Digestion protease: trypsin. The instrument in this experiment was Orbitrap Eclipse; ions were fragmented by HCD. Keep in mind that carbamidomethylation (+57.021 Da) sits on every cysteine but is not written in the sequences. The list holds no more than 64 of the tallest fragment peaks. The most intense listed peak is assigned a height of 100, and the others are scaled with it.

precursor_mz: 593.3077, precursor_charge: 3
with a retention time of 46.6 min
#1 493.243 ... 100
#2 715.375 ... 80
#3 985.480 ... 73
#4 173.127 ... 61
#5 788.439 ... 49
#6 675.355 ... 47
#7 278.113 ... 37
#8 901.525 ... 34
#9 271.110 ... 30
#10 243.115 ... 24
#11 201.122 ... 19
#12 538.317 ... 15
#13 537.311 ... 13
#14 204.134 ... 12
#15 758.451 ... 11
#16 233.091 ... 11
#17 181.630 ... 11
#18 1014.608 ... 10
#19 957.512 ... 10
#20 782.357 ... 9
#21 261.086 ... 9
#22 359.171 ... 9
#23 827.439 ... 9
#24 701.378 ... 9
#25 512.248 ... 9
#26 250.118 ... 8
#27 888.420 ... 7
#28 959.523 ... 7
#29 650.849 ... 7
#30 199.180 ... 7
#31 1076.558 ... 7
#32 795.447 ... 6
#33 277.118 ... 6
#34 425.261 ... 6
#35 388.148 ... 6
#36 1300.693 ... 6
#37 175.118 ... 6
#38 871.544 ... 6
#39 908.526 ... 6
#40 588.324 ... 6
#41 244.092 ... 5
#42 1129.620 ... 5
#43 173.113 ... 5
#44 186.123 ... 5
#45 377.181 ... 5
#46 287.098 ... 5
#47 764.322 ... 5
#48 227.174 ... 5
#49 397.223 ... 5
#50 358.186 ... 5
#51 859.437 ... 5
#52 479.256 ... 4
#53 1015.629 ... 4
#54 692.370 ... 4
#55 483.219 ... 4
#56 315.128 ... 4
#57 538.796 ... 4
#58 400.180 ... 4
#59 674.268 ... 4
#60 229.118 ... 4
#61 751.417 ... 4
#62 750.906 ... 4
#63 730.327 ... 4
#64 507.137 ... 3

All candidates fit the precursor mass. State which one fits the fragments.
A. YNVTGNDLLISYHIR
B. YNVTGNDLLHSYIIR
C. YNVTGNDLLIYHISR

The answer is YNVTGNDLLISYHIR, option A. Matching b and y ions: 15 for A, 12 for B and 13 for C.

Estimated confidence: 90%
Peak annotations: 788.439 = y6, 675.355 = y5, 278.113 = b2, 901.525 = y7, 1014.608 = y8, 261.086 = b2-NH3, 359.171 = b3-H2O, 701.378 = y12^2, 250.118 = a2, 650.849 = y11^2, 425.261 = y3, 1300.693 = y11, 175.118 = y1, 588.324 = y4, 1129.620 = y9, 377.181 = b3, 287.098 = int GND, 764.322 = b7, 692.370 = y12-H2O^2, 400.180 = int GNDL, 750.906 = y13^2